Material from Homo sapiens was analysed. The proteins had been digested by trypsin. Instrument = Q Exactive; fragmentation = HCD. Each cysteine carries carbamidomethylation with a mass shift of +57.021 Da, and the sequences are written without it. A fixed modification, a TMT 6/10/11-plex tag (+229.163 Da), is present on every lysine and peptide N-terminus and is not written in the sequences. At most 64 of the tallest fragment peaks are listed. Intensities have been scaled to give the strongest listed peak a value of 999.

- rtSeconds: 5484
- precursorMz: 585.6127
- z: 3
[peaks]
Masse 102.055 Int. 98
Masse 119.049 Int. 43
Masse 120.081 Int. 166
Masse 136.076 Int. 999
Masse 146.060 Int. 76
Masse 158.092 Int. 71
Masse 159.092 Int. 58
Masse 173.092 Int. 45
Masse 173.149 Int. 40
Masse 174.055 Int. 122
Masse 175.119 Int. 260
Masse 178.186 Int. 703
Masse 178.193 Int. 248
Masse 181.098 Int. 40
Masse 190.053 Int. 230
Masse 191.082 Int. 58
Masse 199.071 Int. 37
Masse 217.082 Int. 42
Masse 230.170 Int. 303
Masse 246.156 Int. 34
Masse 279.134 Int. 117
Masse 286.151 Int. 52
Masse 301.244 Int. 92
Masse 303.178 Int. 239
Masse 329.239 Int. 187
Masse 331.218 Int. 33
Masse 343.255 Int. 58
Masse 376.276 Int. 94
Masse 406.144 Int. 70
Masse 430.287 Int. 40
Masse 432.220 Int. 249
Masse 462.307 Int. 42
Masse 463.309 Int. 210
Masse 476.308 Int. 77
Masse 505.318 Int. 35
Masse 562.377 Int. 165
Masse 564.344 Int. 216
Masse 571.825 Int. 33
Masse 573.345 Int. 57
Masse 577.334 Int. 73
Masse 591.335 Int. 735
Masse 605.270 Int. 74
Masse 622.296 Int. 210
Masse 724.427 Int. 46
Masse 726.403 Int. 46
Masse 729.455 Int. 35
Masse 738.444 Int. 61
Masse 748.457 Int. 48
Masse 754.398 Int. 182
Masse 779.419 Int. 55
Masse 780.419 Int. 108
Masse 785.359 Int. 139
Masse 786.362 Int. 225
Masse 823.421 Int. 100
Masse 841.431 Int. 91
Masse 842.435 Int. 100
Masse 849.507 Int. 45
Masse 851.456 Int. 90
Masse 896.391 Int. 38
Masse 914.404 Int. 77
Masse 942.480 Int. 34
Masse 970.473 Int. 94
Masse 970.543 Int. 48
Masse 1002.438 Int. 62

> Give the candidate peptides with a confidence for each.
- VFDYSEYW(kyn)EGAR, 90%

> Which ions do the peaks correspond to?
immonium E = 102.06 | immonium F = 120.08 | immonium Y = 136.08 | y1-NH3 = 158.09 | immonium W = 159.09 | y1 = 175.12 | internal SE-H2O = 199.07 | internal SE = 217.08 | tag ion = 230.17 | y2 = 246.16 | y3-NH3 = 286.15 | a1 = 301.24 | y3 = 303.18 | b1 = 329.24 | y4 = 432.22 | b2 = 476.31 | b3 = 591.34 | y5-NH3 = 605.27 | y5 = 622.30 | a4 = 726.40 | b4 = 754.40 | y6 = 785.36 | b5-H2O = 823.42 | b5 = 841.43 | y7-H2O = 896.39 | y7 = 914.40 | a6 = 942.48 | b6 = 970.47